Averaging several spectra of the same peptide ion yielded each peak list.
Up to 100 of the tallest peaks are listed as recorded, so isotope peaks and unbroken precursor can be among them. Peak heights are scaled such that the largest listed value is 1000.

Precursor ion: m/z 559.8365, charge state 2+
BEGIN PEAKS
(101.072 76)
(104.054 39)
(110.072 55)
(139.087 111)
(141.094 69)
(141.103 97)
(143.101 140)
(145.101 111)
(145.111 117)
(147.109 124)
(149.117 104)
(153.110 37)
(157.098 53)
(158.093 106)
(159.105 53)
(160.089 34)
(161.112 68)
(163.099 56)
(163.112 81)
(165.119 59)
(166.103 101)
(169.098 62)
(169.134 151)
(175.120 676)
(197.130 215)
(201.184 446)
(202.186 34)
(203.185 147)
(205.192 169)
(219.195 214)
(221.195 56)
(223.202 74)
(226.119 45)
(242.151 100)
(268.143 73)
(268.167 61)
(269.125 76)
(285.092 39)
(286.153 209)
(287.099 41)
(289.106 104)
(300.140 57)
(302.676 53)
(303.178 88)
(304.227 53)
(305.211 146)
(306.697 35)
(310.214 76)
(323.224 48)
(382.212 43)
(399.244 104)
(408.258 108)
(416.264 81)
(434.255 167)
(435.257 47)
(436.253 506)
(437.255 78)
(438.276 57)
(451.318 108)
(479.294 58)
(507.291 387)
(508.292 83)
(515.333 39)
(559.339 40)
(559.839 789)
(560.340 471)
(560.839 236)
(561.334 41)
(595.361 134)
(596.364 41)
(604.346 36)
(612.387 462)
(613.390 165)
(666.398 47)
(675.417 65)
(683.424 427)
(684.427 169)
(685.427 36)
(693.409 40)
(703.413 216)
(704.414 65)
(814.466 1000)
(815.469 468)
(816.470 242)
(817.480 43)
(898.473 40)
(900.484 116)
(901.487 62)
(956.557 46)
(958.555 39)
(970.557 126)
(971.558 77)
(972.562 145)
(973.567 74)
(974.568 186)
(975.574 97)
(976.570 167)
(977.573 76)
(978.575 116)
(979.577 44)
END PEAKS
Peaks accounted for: {"101.072": "immonium Q", "104.054": "immonium M", "158.093": "y1-NH3+", "175.120": "y1+", "268.167": "APV internal", "286.153": "y2-NH3+", "303.178": "y2+", "305.211": "cleaved tag", "306.697": "y5++", "310.214": "PVI internal", "408.258": "a1+", "416.264": "y3+", "436.253": "b1+", "437.255": "b1+ iso1", "438.276": "PVIQ internal", "479.294": "a2+", "507.291": "b2+", "508.292": "b2+ iso1", "515.333": "y4+", "559.839": "precursor++", "560.340": "precursor++ iso1", "560.839": "precursor++ iso2", "561.334": "precursor++ iso3", "595.361": "y5-NH3+", "596.364": "y5-NH3+ iso1", "604.346": "b3+", "612.387": "y5+", "613.390": "y5+ iso1", "666.398": "y6-NH3+", "675.417": "a4+", "683.424": "y6+", "684.427": "y6+ iso1", "685.427": "y6+ iso2", "703.413": "b4+", "704.414": "b4+ iso1"}
Interpretation: [+304.2054]-MAPVIQR (99%)
PTMs: an iTRAQ 8-plex tag on the N-terminus; Formula: C42[13C]7H87N14[15N]O12S; From protein: NADH-quinone oxidoreductase subunit B (nuoB, P0AFC7); Location: 106-112; Species: Escherichia coli

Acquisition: Organism: Escherichia coli. Ion dissociation was performed by HCD.